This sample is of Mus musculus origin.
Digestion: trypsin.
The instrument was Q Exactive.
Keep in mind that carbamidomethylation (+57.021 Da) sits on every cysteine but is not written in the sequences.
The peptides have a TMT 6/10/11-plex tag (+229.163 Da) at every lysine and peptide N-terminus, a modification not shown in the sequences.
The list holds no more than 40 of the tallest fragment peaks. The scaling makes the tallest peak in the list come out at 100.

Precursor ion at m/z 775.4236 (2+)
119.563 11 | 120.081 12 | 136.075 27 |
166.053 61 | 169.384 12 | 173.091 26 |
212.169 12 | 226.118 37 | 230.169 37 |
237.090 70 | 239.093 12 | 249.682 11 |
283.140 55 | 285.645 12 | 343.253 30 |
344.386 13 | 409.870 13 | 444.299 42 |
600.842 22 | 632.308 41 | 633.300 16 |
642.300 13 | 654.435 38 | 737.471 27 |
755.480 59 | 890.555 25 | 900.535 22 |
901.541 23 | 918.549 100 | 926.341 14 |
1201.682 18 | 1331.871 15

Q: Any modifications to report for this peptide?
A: Yes, modified as follows: oxidation on M12.

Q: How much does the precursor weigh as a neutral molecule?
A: 1548.833 Da, found by subtracting 1.00728 from the m/z and multiplying the difference by 2.

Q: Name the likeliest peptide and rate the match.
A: LTPITYPQGLAM(+15.99) - firm

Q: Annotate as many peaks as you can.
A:
166.053 y1
237.090 y2
632.308 y6
343.253 b1
444.299 b2
654.435 b4
755.480 b5
918.549 b6
173.091 y2-CH4SO
737.471 b5-H2O
900.535 b6-H2O
890.555 a6
226.118 internal-PQ
283.140 internal-PQG
136.075 imm(Y)
230.169 intact tag
901.541 b6-H2O M+1

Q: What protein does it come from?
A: Ras-related C3 botulinum toxin substrate 1 (Rac1, P63001), residues 134 to 145.